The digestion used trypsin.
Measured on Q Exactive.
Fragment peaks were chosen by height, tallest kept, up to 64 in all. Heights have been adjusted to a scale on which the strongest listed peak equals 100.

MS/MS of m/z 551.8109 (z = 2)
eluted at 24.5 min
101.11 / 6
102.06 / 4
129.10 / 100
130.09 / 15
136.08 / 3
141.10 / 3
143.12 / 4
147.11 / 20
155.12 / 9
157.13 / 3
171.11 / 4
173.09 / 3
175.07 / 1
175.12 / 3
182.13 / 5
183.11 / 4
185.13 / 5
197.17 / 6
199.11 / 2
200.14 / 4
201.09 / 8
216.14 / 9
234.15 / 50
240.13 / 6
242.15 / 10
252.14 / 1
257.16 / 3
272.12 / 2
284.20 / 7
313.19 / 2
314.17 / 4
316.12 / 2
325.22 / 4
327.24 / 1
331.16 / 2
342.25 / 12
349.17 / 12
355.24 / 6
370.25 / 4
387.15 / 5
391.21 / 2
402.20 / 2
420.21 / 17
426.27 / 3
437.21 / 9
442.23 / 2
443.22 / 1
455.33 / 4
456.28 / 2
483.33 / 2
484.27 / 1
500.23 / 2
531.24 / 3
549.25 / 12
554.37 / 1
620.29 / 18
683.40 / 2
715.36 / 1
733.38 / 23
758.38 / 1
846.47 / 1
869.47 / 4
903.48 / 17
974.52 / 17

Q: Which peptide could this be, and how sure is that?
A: KAGILAEADSK (secure, 99%)

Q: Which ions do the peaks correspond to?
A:
101.11 → a1+
102.06 → imm(E)
129.10 → y1-H2O+
130.09 → y1-NH3+
143.12 → GI-CO internal
147.11 → y1+
157.13 → LA-CO internal
171.11 → GI internal
173.09 → AE-CO internal
182.13 → b2-H2O+
183.11 → b2-NH3+
185.13 → LA internal
200.14 → b2+
201.09 → AE internal
216.14 → y2-H2O+
234.15 → y2+
240.13 → b3-NH3+
242.15 → AGI internal
257.16 → b3+
272.12 → AEA internal
284.20 → GIL internal
314.17 → LAE internal
316.12 → EAD internal
331.16 → y3-H2O+
342.25 → a4+
349.17 → y3+
355.24 → AGIL internal
370.25 → b4+
387.15 → AEAD internal
402.20 → y4-H2O+
420.21 → y4+
455.33 → a5+
483.33 → b5+
531.24 → y5-H2O+
549.25 → y5+
554.37 → b6+
620.29 → y6+
683.40 → b7+
715.36 → y7-H2O+
733.38 → y7+
846.47 → y8+
869.47 → b9+
903.48 → y9+
974.52 → y10+

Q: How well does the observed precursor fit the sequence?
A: Calculation gives m/z 551.8088, hence an error of +3.9 ppm.